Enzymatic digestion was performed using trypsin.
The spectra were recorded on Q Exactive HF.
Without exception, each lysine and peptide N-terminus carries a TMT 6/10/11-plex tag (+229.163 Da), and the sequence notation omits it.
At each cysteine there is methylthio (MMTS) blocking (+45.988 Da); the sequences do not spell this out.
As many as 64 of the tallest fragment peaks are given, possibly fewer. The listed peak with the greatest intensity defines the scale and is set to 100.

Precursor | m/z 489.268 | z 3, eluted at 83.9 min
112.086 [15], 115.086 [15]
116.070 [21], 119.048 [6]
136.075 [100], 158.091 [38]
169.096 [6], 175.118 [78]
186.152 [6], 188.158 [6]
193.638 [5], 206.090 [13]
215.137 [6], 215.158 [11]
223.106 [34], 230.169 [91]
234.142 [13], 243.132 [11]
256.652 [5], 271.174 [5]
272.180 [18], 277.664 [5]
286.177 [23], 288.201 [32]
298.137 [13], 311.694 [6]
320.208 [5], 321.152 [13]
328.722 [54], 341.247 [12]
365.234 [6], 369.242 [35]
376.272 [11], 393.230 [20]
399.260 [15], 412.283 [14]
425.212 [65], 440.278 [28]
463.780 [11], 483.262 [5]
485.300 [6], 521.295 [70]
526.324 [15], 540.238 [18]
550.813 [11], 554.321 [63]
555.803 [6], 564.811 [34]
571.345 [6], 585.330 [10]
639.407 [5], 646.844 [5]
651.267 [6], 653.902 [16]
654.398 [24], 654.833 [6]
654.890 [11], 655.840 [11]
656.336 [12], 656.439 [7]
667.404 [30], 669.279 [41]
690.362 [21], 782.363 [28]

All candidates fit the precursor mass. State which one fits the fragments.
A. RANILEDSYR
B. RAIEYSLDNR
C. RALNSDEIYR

A

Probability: 0.99
Peak identities: 136.075 imm(Y); 230.169 whole tag; 175.118 y1; 521.295 b7^2; 425.212 y3; 554.321 b3-17; 669.279 y5; 158.091 y1-17; 564.811 b8^2; 667.404 b4-17; 440.278 b2-17; 782.363 y6; 286.177 b3^2; 540.238 y4; 399.260 b5^2; 112.086 imm(R-17); 321.152 y2-17; 463.780 b6^2; 243.132 int LE; 571.345 b3; 555.803 b8-18^2; 651.267 y5-18; 215.137 int LE-28; 277.664 b3-17^2; 483.262 p-18^3; 193.638 b1^2